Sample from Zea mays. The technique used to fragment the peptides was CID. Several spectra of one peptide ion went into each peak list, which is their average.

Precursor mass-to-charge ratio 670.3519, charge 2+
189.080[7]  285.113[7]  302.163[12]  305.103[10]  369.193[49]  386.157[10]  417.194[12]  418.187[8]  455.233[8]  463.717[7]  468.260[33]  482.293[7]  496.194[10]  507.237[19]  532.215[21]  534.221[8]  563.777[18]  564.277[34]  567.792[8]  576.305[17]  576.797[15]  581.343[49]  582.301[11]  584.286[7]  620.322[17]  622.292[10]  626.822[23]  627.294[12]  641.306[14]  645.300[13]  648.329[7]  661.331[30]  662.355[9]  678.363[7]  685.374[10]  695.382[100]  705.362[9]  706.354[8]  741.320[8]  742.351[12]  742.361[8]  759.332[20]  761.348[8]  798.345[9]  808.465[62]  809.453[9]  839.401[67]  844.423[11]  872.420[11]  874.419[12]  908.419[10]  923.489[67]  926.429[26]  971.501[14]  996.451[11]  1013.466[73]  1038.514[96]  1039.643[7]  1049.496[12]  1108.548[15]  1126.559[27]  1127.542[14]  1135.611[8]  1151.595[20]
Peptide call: STIDDINIVHGR 99%
Bonds covered: 10 of 11
Explained peaks:
189.080: b2+
302.163: b3+
369.193: y3+
417.194: b4+
468.260: y4+
532.215: b5+
567.792: y10-NH3++
576.305: y10++
576.797: y10++ isotope
581.343: y5+
626.822: y11++
627.294: b6-H2O+
645.300: b6+
661.331: parent-H2O++
678.363: y6-NH3+
695.382: y6+
741.320: b7-H2O+
759.332: b7+
808.465: y7+
844.423: a8+
872.420: b8+
923.489: y8+
1038.514: y9+
1108.548: b10+
1151.595: y10+